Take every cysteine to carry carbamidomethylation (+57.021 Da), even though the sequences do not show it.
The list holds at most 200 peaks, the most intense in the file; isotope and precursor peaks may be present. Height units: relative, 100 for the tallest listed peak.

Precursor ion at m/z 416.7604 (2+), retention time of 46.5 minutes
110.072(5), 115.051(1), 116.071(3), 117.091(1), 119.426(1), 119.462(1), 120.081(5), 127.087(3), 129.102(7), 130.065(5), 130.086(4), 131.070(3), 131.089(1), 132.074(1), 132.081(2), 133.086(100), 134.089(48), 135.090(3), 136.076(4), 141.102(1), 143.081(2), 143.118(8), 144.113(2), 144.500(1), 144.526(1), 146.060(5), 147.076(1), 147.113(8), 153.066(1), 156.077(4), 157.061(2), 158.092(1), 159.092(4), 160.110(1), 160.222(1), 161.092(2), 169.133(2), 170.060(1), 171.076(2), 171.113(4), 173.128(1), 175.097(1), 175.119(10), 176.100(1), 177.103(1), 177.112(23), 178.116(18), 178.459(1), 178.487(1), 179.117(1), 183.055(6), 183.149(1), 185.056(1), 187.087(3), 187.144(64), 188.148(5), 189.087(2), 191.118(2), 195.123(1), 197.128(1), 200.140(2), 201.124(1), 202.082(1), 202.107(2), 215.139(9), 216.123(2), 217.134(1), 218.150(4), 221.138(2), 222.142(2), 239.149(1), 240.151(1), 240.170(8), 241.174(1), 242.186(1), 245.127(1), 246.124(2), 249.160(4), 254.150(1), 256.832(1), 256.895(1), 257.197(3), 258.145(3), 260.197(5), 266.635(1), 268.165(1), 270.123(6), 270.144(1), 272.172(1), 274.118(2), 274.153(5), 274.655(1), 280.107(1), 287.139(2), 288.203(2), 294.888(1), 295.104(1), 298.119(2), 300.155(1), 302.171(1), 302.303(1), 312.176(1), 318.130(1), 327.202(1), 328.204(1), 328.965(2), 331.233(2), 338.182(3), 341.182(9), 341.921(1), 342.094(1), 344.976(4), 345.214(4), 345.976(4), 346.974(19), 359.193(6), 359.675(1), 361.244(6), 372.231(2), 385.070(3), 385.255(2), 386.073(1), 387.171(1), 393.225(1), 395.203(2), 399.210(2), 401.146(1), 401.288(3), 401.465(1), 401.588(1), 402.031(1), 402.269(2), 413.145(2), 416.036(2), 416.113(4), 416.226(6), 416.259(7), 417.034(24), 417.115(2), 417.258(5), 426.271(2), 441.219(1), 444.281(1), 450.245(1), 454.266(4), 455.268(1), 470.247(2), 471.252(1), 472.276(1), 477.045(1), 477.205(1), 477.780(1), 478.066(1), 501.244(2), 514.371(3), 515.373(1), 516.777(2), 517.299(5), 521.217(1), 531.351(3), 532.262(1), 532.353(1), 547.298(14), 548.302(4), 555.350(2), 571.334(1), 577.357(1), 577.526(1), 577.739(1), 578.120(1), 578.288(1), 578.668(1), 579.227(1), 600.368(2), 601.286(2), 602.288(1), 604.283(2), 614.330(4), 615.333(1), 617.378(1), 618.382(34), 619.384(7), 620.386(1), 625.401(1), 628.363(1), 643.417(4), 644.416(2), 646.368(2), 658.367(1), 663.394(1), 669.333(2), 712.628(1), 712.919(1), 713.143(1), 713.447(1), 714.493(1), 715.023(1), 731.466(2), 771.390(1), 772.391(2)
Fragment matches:
147.113: y1
260.197: y2
361.244: y3
531.351: y5
618.382: y6
731.466: y7
215.139: b2
302.171: b3
359.193: b4
472.276: b5
129.102: y1-H2O
130.086: y1-NH3
242.186: y2-H2O
600.368: y6-H2O
197.128: b2-H2O
341.182: b4-H2O
454.266: b5-H2O
187.144: a2
444.281: a5
258.145: int. LSG
131.089: y1-NH3 M+1
188.148: a2 M+1
455.268: b5-H2O M+1
532.353: y5 M+1
619.384: y6 M+1
620.386: y6 M+2
Suggested sequence: TLSGITIK
Estimated probability: 99%
Elemental formula: C37H69N9O12; Calculated monoisotopic mass: 831.5066 Da; Mass error: -0.4 ppm; Intensity explained: 24%; Backbone bonds with an ion: 7 of 7; From protein: Conserved WD40 repeat-containing protein (A0A0F7SH66); Observed mass: 831.506 Da; Order taken from the database: none

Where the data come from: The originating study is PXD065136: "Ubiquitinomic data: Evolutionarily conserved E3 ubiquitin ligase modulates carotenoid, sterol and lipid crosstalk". Sampled organism(s): Phaffia rhodozyma. Conditions of this sample: strain: CBS 6938; genotype: wild type; material: cells; time: 12 h culture; extract: K-ε-GG ubiquitin remnant peptide enrichment. Protease for the digest: trypsin. Fragmentation was carried out by HCD, with Q Exactive HF-X as the instrument.